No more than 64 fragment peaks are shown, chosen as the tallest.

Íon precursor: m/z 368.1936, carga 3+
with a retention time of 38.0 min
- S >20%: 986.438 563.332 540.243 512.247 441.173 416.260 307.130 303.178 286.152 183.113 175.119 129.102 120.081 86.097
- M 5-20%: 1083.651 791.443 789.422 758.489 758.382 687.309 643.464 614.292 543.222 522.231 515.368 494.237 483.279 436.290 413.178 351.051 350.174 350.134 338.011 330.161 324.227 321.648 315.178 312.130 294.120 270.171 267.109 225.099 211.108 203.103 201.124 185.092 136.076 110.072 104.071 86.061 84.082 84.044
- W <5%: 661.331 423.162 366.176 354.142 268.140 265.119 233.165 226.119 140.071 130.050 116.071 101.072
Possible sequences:
#1 SSHEVFLQR, probability 99%
Mods: none
Elemental formula: C48H75N15O15
Calculated mass: 1101.5567 Da
Explained intensity: 62%
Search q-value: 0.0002
Protein match: Sorting nexin-5 (SNX5, Q9Y5X3)
Taxon: Homo sapiens
Stretches of unproven order: S1-H3
Assigned peaks:
175.119	y1
303.178	y2
416.260	y3
563.332	y4
791.443	y6
312.130	b3
441.173	b4
540.243	b5
687.309	b6
286.152	y2-17
294.120	b3-18
423.162	b4-18
522.231	b5-18
413.178	a4
512.247	a5
225.099	SH internal
267.109	HE internal
354.142	SHE internal
366.176	HEV internal
84.044	Imm-E-18
86.097	Imm-L/I
101.072	Imm-Q
110.072	Imm-H
120.081	Imm-F

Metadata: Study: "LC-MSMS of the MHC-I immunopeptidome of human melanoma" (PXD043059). Sample species: Homo sapiens. Proteolytic digestion was not part of the sample preparation. Data were collected on orbitrap.